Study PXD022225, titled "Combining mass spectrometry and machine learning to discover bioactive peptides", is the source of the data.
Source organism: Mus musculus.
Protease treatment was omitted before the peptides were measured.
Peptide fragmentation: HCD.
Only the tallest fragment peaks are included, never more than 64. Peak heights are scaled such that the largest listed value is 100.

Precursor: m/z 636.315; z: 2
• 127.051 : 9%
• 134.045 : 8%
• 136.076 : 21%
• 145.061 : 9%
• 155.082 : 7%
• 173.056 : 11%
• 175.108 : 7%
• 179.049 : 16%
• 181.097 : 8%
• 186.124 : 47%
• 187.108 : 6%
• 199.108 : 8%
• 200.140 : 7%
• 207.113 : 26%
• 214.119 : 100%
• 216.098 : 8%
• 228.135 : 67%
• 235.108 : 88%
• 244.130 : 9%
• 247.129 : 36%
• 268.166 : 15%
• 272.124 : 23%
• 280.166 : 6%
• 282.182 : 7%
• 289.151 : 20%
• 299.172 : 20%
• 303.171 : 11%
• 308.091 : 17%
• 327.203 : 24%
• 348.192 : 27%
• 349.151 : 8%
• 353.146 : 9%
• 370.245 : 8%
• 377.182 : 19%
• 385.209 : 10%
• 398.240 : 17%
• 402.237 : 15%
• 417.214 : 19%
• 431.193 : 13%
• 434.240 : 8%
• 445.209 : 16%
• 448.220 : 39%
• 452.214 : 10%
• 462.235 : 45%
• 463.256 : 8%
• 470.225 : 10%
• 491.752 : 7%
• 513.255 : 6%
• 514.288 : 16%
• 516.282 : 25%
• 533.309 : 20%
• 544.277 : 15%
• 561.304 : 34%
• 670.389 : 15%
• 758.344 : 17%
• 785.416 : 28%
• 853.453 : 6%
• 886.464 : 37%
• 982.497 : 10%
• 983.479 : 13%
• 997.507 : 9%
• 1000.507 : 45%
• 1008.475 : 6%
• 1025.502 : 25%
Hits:
#1 GDVNTDRPGLLD (confidence 99%)
Modified residues: none; Elemental formula: C52H86N16O21; Theoretical neutral mass: 1270.6153 Da; Bonds covered: 8 of 11; Source protein: Acyl-CoA-binding protein (Dbi, P31786); Residues: 38-49; Protein's organism: Mus musculus; Measured neutral mass: 1270.615 Da
What each peak is: y1 at 134.045; a2 at 145.061; b2 at 173.056; a3 at 244.130; y2 at 247.129; PGL internal at 268.166; b3 at 272.124; y9-H2O^2 at 491.752; b10^2 at 513.255; y5 at 514.288; y6 at 670.389; b7 at 758.344; y7 at 785.416; y8 at 886.464; y9-H2O at 982.497; y9-NH3 at 983.479; a10 at 997.507; y9 at 1000.507; b10-NH3 at 1008.475; b10 at 1025.502